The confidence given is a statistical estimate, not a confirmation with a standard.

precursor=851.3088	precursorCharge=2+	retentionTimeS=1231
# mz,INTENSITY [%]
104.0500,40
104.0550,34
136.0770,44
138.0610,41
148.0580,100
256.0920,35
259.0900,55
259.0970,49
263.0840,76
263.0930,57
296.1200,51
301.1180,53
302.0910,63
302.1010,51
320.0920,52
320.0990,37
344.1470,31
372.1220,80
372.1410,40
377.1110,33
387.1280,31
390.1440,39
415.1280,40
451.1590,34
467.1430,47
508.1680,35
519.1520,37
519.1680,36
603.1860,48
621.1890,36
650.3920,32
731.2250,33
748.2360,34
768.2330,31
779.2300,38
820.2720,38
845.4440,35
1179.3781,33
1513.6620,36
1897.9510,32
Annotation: immonium M 104.0550; y1 148.0580; b2 259.0900; y2 263.0840; internal DDA 302.0910; y3-H2O 302.1010; y3 320.0990; internal IDD 344.1470; b3-H2O 372.1220; internal M[Oxidation]ND 377.1110; b3 390.1440; y4 451.1590; b4-H2O 519.1520; b6-H2O 748.2360; b7-NH3 820.2720
Best match: EEMM[Oxidation]NDAIDDAMGDE (75%); else EEMMNDAIDDAM[Oxidation]GDE (10%)
From protein: Charged multivesicular body protein 2a (CHMP2A, O43633)
Position in protein: 140-154
Organism: Homo sapiens
Observed mass: 1700.603 Da

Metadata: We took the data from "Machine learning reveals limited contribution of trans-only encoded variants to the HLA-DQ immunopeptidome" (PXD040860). Biological source: Homo sapiens. The peptides were analyzed without enzymatic digestion. Tandem mass spectra were obtained on TripleTOF 5600.